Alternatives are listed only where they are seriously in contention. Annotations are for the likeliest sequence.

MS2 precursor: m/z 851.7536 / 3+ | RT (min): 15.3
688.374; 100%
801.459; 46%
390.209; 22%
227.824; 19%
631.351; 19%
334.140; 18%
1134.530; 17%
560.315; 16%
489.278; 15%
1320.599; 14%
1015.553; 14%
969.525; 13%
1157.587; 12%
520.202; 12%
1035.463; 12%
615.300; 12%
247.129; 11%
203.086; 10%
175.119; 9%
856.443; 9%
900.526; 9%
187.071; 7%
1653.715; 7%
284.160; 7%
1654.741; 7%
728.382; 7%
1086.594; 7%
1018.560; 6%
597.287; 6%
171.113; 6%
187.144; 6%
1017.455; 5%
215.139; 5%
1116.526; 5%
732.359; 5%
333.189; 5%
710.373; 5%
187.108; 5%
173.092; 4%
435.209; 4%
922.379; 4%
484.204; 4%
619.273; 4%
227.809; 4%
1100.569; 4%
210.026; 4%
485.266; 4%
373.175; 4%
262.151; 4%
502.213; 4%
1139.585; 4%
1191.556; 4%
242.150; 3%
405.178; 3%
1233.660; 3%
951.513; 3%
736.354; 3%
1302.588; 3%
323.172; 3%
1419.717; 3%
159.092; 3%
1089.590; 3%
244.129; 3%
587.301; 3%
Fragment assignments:
688.37 → y8
801.46 → y9
390.21 → y4
631.35 → y7
334.14 → internal GEF
1134.53 → b11
560.32 → y6
489.28 → y5
1320.60 → b13
1015.55 → y11
1035.46 → b10
175.12 → y1
900.53 → y10
187.07 → internal GE
1653.72 → b16
1086.59 → y12
171.11 → internal LG
1017.46 → b10-H2O
1116.53 → b11-H2O
333.19 → y3
922.38 → b9
373.18 → internal VGSE
262.15 → y2
1191.56 → b12
242.15 → internal LGA
405.18 → internal GEFA
1233.66 → y13
1302.59 → b13-H2O
1419.72 → y15
244.13 → internal VGS
Peptide candidates:
* GVGSEESFELVGEFADVLGAAVGASR, probability 99%
Mods: none; Elemental formula: C111H173N29O40; Precursor error: -0.2 ppm

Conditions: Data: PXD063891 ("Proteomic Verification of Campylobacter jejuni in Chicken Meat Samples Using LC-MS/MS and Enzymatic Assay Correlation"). Recorded for this sample: material: bacterial colonies isolated from retail chicken meat; medium: selective agar, microaerobic, 37 °C; extract: whole-cell lysate, in-gel trypsin digest. Proteolysis: trypsin. The measurements were made on Orbitrap Exploris 240.